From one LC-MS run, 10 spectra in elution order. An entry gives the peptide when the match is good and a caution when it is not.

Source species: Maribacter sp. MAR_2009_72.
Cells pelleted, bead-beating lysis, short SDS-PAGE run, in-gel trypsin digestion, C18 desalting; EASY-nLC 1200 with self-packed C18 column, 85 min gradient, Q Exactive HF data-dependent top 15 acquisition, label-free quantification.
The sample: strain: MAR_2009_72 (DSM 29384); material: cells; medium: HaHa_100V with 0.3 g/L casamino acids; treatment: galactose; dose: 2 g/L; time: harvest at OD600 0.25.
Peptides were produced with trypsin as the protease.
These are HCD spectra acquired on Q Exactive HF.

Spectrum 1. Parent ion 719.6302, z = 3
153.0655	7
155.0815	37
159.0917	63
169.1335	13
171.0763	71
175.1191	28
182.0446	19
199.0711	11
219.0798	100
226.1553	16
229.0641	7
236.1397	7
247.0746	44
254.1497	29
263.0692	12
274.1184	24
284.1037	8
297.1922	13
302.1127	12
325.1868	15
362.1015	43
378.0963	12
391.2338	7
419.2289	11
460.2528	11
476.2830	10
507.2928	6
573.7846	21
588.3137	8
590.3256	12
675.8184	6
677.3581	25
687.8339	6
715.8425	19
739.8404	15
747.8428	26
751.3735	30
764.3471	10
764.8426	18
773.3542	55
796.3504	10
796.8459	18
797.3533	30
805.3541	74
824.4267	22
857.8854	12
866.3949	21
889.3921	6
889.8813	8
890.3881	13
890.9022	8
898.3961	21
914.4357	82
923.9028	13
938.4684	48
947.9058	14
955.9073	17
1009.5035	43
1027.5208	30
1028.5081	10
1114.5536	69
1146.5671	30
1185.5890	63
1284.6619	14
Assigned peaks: 175.1191: y1+ | 476.2830: y4+ | 590.3256: y5+ | 677.3581: y6+ | 824.4267: y7+ | 938.4684: y8+ | 1009.5035: y9+ | 1146.5671: y10+ | 573.7846: y10++ | 675.8184: y12++ | 747.8428: y14++ | 805.3541: y15++ | 898.3961: y16++ | 955.9073: y17++ | 247.0746: b2+ | 362.1015: b3+ | 715.8425: y14-CH4SO++ | 773.3542: y15-CH4SO++ | 796.3504: y15-H2O++ | 796.8459: y15-NH3++ | 866.3949: y16-CH4SO++ | 889.3921: y16-H2O++ | 889.8813: y16-NH3++ | 923.9028: y17-CH4SO++ | 229.0641: b2-H2O+ | 219.0798: a2+ | 274.1184: internal-DW-CO | 302.1127: internal-DW | 159.0917: imm(W) | 797.3533: y15-NH3++ M+1 | 890.3881: y16-NH3++ M+1
First choice: DMDWN(deam)GSGM(ox)HANFSNSTLR
Confidence: 0.99
Precursor error: +0.0 ppm
Intensity explained: 56%

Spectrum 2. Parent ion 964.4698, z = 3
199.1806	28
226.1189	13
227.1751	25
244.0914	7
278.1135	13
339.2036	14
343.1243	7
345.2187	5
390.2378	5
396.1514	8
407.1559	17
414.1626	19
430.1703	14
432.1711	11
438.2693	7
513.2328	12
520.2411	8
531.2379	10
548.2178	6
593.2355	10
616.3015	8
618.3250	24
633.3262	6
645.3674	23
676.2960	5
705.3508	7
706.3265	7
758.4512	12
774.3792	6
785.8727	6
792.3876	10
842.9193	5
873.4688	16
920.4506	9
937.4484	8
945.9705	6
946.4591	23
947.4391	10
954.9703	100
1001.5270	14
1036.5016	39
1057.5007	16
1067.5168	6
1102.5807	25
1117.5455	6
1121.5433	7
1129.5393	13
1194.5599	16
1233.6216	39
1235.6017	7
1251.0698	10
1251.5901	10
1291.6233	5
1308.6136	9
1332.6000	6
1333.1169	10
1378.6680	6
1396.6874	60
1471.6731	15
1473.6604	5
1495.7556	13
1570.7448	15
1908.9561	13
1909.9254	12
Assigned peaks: 618.3250: y5+ | 705.3508: y6+ | 792.3876: y7+ | 920.4506: y8+ | 1057.5007: y9+ | 1194.5599: y10+ | 1308.6136: y11+ | 1471.6731: y12+ | 1570.7448: y13+ | 785.8727: y13++ | 1908.9561: y16+ | 954.9703: y16++ | 1036.5016: y17++ | 1129.5393: y18++ | 1251.0698: y20++ | 1332.6000: y21++ | 227.1751: b2+ | 390.2378: b3+ | 633.3262: b5+ | 774.3792: y7-H2O+ | 520.2411: y9-H2O++ | 945.9705: y16-H2O++ | 946.4591: y16-NH3++ | 616.3015: b5-NH3+ | 199.1806: a2+ | 226.1189: internal-PQ | 244.0914: internal-NE | 278.1135: internal-YN | 339.2036: internal-PQI | 407.1559: internal-YNE | 430.1703: internal-NEW | 438.2693: internal-PQIV | 593.2355: internal-YNEW
First choice: ILYNEWYPQIVYNHHQSSPSWTK isolated at M+1
Confidence: 0.98
Intensity explained: 57%
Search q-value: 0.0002

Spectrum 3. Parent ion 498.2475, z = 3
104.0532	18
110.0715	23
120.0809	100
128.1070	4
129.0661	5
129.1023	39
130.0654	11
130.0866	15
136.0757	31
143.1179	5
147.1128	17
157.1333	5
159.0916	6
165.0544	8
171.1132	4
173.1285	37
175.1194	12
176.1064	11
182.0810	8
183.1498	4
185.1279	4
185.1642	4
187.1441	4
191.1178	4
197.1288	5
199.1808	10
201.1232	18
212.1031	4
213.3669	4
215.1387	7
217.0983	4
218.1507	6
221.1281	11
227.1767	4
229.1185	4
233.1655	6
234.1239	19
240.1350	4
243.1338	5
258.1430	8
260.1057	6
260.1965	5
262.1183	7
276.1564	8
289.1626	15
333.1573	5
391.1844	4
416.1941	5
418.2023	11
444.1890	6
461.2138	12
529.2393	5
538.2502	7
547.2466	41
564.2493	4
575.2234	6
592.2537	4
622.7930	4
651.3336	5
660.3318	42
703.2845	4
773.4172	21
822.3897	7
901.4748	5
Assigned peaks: -
First choice: unidentified

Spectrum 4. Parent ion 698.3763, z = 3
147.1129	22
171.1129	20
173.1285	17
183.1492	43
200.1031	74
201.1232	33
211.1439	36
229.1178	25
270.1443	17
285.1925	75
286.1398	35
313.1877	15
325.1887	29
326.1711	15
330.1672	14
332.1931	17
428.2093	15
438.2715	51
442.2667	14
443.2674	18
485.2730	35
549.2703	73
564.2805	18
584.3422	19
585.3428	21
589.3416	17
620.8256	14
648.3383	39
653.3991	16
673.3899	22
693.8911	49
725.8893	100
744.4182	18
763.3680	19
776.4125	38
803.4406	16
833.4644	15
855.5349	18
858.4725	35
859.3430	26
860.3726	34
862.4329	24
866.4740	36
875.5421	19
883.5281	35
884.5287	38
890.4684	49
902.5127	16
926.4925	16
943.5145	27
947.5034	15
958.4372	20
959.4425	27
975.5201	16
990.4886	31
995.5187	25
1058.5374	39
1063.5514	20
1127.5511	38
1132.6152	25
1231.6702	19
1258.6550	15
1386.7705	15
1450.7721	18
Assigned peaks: 147.1129: y1+ | 549.2703: y5+ | 648.3383: y6+ | 763.3680: y7+ | 862.4329: y8+ | 990.4886: y9+ | 1127.5511: y10+ | 564.2805: y10++ | 620.8256: y11++ | 1450.7721: y13+ | 725.8893: y13++ | 776.4125: y14++ | 890.4684: y16++ | 975.5201: y18++ | 200.1031: b3+ | 313.1877: b4+ | 428.2093: b5+ | 485.2730: y5-CH4SO+ | 584.3422: y6-CH4SO+ | 926.4925: y9-CH4SO+ | 1063.5514: y10-CH4SO+ | 1386.7705: y13-CH4SO+ | 693.8911: y13-CH4SO++ | 744.4182: y14-CH4SO++ | 858.4725: y16-CH4SO++ | 285.1925: a4+ | 286.1398: internal-GID | 330.1672: internal-DLT | 589.3416: internal-PILHQ | 585.3428: y6-CH4SO+ M+1
First choice: AAGIDLTPILHQVDVPM(ox)GTK isolated at M+1
Confidence: 0.99
Intensity explained: 54%
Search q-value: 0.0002

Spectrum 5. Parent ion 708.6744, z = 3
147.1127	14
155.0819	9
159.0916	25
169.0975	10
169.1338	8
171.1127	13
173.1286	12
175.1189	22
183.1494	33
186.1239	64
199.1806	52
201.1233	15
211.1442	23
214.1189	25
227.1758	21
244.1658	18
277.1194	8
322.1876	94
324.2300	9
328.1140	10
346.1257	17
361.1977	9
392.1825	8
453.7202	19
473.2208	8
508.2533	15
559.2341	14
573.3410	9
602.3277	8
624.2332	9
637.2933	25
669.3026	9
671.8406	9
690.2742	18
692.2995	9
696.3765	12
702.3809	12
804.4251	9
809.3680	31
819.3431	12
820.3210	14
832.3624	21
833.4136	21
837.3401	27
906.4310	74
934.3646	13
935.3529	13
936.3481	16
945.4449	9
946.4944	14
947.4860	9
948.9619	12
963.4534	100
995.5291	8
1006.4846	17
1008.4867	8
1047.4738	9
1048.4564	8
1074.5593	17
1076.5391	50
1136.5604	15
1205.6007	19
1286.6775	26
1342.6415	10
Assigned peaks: 175.1189: y1+ | 322.1876: y2+ | 508.2533: y4+ | 637.2933: y5+ | 809.3680: y7+ | 906.4310: y8+ | 453.7202: y8++ | 963.4534: y9+ | 1076.5391: y10+ | 1286.6775: y12+ | 214.1189: b2+ | 559.2341: b5+ | 690.2742: b6+ | 837.3401: b7+ | 1047.4738: b9+ | 945.4449: y9-H2O+ | 473.2208: y9-H2O++ | 819.3431: b7-H2O+ | 820.3210: b7-NH3+ | 186.1239: a2+ | 155.0819: internal-GP | 171.1127: internal-IG | 183.1494: internal-PI-CO | 199.1806: internal-II-CO | 211.1442: internal-PI | 227.1758: internal-II | 324.2300: internal-PII | 328.1140: internal-DTE-H2O | 346.1257: internal-DTE
First choice: NVDTEMFPIIGPTAEADFR isolated at M+1
Confidence: 0.99
Intensity explained: 66%
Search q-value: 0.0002

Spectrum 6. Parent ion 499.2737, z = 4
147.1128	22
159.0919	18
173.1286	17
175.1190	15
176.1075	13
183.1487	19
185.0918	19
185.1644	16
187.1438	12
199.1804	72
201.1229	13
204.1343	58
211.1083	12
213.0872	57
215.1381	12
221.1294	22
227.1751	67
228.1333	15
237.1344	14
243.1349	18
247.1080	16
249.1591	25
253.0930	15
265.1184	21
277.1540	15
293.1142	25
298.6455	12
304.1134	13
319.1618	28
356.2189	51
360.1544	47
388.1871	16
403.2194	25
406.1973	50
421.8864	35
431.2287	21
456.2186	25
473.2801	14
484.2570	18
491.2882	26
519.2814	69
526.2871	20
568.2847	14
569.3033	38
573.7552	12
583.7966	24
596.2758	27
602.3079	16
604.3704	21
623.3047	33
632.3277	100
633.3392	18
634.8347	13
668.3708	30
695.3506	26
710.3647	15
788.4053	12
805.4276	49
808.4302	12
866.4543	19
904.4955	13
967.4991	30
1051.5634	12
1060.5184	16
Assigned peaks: -
First choice: none found

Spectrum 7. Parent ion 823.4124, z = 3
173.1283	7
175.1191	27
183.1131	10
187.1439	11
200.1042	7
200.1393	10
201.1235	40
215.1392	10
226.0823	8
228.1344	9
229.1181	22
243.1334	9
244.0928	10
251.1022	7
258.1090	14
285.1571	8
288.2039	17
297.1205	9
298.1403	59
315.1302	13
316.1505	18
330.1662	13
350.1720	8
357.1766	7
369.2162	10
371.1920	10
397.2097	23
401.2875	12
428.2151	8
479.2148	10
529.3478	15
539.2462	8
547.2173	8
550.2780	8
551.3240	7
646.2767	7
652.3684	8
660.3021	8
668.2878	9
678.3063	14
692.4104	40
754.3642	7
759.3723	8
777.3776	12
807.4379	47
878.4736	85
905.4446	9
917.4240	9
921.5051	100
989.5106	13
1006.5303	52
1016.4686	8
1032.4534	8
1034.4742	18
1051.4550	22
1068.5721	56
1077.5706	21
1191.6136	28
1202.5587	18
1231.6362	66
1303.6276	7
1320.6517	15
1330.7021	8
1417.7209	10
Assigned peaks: 175.1191: y1+ | 288.2039: y2+ | 401.2875: y3+ | 529.3478: y4+ | 692.4104: y5+ | 807.4379: y6+ | 878.4736: y7+ | 1006.5303: y8+ | 1077.5706: y9+ | 1191.6136: y10+ | 1320.6517: y11+ | 201.1235: b2+ | 479.2148: b4+ | 678.3063: b6+ | 777.3776: b7+ | 905.4446: b8+ | 1034.4742: b9+ | 989.5106: y8-NH3+ | 1303.6276: y11-NH3+ | 183.1131: b2-H2O+ | 660.3021: b6-H2O+ | 759.3723: b7-H2O+ | 1016.4686: b9-H2O+ | 173.1283: a2+ | 200.1042: internal-QA | 200.1393: internal-VQ-CO | 215.1392: internal-EL-CO | 228.1344: internal-VQ | 243.1334: internal-EL | 244.0928: internal-DQ | 251.1022: internal-SY | 258.1090: internal-QE | 315.1302: internal-DQA | 357.1766: internal-VQE | 371.1920: internal-QEL | 428.2151: internal-AVQE
First choice: LSYDQAVQELENAQADYQIIR isolated at M+1
Confidence: 0.95
Intensity explained: 54%
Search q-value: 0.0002

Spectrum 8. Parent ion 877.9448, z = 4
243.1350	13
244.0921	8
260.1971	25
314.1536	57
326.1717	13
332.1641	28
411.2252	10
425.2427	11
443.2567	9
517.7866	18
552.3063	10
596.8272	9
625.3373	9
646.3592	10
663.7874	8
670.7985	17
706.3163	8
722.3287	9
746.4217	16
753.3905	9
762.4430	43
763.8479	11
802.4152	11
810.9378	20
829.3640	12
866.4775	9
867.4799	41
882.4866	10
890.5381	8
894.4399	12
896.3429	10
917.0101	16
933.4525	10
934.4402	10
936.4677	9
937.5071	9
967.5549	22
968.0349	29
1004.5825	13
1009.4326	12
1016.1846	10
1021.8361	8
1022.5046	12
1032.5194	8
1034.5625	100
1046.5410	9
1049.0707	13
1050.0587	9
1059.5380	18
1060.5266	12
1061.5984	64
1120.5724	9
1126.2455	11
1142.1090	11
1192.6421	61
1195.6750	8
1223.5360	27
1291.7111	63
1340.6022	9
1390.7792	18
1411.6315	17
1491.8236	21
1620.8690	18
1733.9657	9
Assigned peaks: 260.1971: y2+ | 552.3063: y4+ | 762.4430: y6+ | 890.5381: y7+ | 1004.5825: y8+ | 1061.5984: y9+ | 1192.6421: y10+ | 596.8272: y10++ | 1291.7111: y11+ | 646.3592: y11++ | 1390.7792: y12+ | 1491.8236: y13+ | 746.4217: y13++ | 1620.8690: y14+ | 810.9378: y14++ | 1733.9657: y15+ | 867.4799: y15++ | 917.0101: y16++ | 1049.0707: y18++ | 1142.1090: y20++ | 1021.8361: y27+++ | 1059.5380: y28+++ | 1126.2455: y30+++ | 332.1641: b3+ | 1340.6022: b12+ | 670.7985: b12++ | 1411.6315: b13+ | 706.3163: b13++ | 802.4152: y14-NH3++ | 314.1536: b3-H2O+ | 829.3640: b15-H2O++ | 243.1350: internal-LE
First choice: MSILEQNHNSADAYTVLETVVMGNKPLYEIK isolated at M+1
Confidence: 0.99
Intensity explained: 60%
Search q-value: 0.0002

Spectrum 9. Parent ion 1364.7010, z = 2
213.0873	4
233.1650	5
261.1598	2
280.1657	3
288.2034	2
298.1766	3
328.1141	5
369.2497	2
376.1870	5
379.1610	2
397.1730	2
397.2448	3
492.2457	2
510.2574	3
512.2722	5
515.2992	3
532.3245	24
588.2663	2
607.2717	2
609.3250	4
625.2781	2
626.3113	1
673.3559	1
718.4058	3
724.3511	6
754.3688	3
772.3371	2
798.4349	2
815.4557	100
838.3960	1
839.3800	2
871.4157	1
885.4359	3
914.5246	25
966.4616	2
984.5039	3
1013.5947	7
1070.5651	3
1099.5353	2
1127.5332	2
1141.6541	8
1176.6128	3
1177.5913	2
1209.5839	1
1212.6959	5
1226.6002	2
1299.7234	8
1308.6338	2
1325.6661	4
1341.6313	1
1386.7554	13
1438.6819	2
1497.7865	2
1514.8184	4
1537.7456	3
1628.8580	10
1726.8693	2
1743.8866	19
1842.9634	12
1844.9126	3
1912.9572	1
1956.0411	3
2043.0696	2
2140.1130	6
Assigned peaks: 288.2034: y2+ | 532.3245: y4+ | 718.4058: y5+ | 815.4557: y6+ | 914.5246: y7+ | 1013.5947: y8+ | 1141.6541: y9+ | 1212.6959: y10+ | 1299.7234: y11+ | 1386.7554: y12+ | 1514.8184: y13+ | 1628.8580: y14+ | 1743.8866: y15+ | 1842.9634: y16+ | 1956.0411: y17+ | 2043.0696: y18+ | 2140.1130: y19+ | 1070.5651: y19++ | 1176.6128: y21++ | 261.1598: b2+ | 376.1870: b3+ | 588.2663: b5+ | 885.4359: b8+ | 984.5039: b9+ | 1099.5353: b10+ | 1341.6313: b12+ | 515.2992: y4-NH3+ | 798.4349: y6-NH3+ | 1497.7865: y13-NH3+ | 1726.8693: y15-NH3+ | 233.1650: a2+ | 213.0873: internal-DP | 280.1657: internal-PSL-H2O | 298.1766: internal-PSL | 328.1141: internal-DPD | 397.1730: internal-PDPS | 397.2448: internal-PSLV | 510.2574: internal-PDPSL | 512.2722: internal-PSLVD | 609.3250: internal-PDPSLV | 626.3113: internal-PSLVDN
First choice: FIDPDPSLVDNQSSAQVVPWPFIR isolated at M+1
Confidence: 0.99
Intensity explained: 86%
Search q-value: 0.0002

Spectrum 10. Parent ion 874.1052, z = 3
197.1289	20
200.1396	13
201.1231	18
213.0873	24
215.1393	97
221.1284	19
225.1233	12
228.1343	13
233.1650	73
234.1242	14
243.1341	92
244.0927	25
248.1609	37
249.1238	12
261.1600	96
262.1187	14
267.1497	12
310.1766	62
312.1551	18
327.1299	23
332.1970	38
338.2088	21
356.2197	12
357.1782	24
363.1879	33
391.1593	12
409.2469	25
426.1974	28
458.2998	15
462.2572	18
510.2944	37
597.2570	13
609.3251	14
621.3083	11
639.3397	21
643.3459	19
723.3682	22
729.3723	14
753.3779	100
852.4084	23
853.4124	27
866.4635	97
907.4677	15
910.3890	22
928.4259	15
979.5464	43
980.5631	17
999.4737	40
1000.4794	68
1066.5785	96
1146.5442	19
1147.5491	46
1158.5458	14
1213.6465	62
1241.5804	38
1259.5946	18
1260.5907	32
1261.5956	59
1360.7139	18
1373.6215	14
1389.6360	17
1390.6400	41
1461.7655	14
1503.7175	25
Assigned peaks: 310.1766: y2+ | 409.2469: y3+ | 510.2944: y4+ | 639.3397: y5+ | 753.3779: y6+ | 866.4635: y7+ | 979.5464: y8+ | 1066.5785: y9+ | 1213.6465: y10+ | 1360.7139: y11+ | 1461.7655: y12+ | 261.1600: b2+ | 332.1970: b3+ | 643.3459: b6+ | 1158.5458: b11+ | 1259.5946: b12+ | 1241.5804: b12-H2O+ | 1389.6360: b13-NH3+ | 233.1650: a2+ | 200.1396: internal-LN-CO | 201.1231: internal-SL | 213.0873: internal-PD | 221.1284: internal-TF-CO | 228.1343: internal-LN | 244.0927: internal-NE | 249.1238: internal-TF | 312.1551: internal-PDV | 357.1782: internal-LNE | 426.1974: internal-PDVN | 1260.5907: b12+ M+1 | 1390.6400: b13-NH3+ M+1
First choice: LFAPDVNGNTETFFSLLNETVYK isolated at M+1
Confidence: 0.98
Intensity explained: 56%
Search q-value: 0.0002